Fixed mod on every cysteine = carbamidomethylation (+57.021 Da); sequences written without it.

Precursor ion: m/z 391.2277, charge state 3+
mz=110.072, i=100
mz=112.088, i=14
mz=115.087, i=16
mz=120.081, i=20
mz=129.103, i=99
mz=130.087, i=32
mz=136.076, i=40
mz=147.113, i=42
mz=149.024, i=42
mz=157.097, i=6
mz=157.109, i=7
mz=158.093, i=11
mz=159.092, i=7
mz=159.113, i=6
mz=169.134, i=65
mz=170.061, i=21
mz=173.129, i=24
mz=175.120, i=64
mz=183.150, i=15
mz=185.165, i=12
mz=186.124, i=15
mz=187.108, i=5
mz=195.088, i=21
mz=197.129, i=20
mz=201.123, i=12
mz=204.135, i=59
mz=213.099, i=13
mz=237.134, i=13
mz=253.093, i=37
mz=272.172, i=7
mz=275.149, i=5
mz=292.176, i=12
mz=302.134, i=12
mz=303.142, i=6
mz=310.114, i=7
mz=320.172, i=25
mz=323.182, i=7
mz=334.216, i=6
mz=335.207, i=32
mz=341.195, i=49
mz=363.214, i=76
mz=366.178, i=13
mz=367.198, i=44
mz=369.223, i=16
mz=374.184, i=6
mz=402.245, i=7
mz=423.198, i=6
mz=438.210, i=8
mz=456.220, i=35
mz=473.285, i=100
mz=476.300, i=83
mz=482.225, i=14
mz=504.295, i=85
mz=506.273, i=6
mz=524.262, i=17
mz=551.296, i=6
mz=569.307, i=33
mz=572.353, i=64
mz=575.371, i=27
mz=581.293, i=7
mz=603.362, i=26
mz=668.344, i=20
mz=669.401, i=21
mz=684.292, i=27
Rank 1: RYAIVIDHGK
P(correct): 90%
PTMs: none
Chemical formula: C53H86N16O14
Error: +8.8 ppm
Explained intensity: 52%
Bond coverage: 7 of 9
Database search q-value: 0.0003
From protein: Thioredoxin peroxidase (NCU03151, Q7SDU1)
Organism: Neurospora crassa
Labelled peaks:
m/z 147.113: y1
m/z 204.135: y2
m/z 341.195: y3
m/z 456.220: y4
m/z 569.307: y5
m/z 320.172: b2
m/z 504.295: b4
m/z 603.362: b5
m/z 129.103: y1-H2O
m/z 130.087: y1-NH3
m/z 186.124: y2-H2O
m/z 187.108: y2-NH3
m/z 323.182: y3-H2O
m/z 438.210: y4-H2O
m/z 551.296: y5-H2O
m/z 303.142: b2-NH3
m/z 374.184: b3-NH3
m/z 292.176: a2
m/z 363.214: a3
m/z 476.300: a4
m/z 575.371: a5
m/z 310.114: int(DHG)
m/z 366.178: int(IDH)
m/z 423.198: int(IDHG)
m/z 110.072: immonium H
m/z 112.088: immonium R-NH3
m/z 136.076: immonium Y

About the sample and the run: The sample is from Neurospora crassa. Recorded for this sample: strain: FGSC 2489; genotype: wild type; medium: Vogel's salts, pre-grown on 2% sucrose; treatment: D-xylose; dose: 2 mM; time: 2 minute. The enzyme used for digestion was trypsin. For these measurements the instrument was Q Exactive.